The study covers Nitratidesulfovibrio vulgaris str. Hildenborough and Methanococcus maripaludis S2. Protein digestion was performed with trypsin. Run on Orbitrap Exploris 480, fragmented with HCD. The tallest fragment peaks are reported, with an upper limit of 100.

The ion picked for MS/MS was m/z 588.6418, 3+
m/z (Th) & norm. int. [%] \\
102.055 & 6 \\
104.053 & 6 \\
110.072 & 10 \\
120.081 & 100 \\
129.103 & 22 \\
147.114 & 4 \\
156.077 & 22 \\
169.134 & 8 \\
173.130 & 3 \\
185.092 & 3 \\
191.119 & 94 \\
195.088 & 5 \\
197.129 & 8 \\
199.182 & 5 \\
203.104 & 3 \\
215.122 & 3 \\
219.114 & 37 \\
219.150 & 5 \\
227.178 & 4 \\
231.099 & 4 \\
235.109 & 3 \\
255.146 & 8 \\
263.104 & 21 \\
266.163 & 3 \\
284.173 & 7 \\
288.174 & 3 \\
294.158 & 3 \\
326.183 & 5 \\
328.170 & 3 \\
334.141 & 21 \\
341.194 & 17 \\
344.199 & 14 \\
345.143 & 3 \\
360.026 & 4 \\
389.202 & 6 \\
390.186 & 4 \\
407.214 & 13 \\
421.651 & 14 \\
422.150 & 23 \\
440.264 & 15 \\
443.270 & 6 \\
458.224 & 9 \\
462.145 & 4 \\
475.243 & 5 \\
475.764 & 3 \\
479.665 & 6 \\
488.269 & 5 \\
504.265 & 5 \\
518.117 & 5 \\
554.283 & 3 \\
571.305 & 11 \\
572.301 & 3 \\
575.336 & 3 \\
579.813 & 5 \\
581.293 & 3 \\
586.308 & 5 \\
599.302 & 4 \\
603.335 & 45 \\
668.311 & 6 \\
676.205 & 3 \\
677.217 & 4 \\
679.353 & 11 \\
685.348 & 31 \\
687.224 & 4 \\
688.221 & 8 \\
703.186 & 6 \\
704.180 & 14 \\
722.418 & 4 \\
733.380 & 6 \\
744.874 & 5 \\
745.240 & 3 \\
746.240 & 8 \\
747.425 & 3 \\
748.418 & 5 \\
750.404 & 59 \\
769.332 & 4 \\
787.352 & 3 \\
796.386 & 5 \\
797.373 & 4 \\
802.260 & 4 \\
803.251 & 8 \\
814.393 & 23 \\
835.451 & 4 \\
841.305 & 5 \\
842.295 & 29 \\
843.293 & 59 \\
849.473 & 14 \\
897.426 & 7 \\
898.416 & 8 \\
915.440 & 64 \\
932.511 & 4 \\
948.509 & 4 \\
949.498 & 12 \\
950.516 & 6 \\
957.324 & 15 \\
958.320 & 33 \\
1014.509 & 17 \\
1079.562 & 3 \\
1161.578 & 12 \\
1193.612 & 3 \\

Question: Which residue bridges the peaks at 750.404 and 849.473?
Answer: Taking the difference yields 99.069, in agreement with valine (V), residue mass 99.068.

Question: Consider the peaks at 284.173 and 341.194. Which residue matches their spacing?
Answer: Observed 57.021, residue mass 57.021, matched to glycine (G).

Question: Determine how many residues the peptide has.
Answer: A total of 15 residues.

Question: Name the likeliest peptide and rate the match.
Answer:
* KFMPVFVTENMVGHK: high, 99%

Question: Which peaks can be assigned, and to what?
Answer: [(102.055, "E immonium"), (104.053, "M immonium"), (110.072, "H immonium"), (120.081, "F immonium"), (129.103, "y1-H2O"), (147.114, "y1"), (169.134, "int(PV-CO)"), (195.088, "int(GH)"), (197.129, "int(PV)"), (203.104, "int(TE-CO)"), (231.099, "int(TE)"), (266.163, "y2-H2O"), (284.173, "y2"), (294.158, "int(VGH)"), (328.170, "int(MPV)"), (341.194, "y3"), (344.199, "int(PVF)"), (345.143, "int(TEN)"), (389.202, "b3-H2O"), (390.186, "b3-NH3"), (407.214, "b3"), (440.264, "y4"), (443.270, "int(PVFV)"), (458.224, "y8²⁺"), (475.243, "int(FMPV)"), (475.764, "b8²⁺"), (504.265, "b4"), (554.283, "y5-NH3"), (571.305, "y5"), (581.293, "y10²⁺"), (586.308, "b5-NH3"), (603.335, "b5"), (679.353, "y12²⁺"), (685.348, "y6"), (733.380, "b6-NH3"), (744.874, "y13²⁺"), (750.404, "b6"), (796.386, "y7-H2O"), (814.393, "y7"), (849.473, "b7"), (897.426, "y8-H2O"), (898.416, "y8-NH3"), (915.440, "y8"), (932.511, "b8-H2O"), (950.516, "b8"), (1014.509, "y9"), (1079.562, "b9"), (1161.578, "y10"), (1193.612, "b10")]

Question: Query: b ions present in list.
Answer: b3, b4, b5, b6, b7, b8, b9 and b10.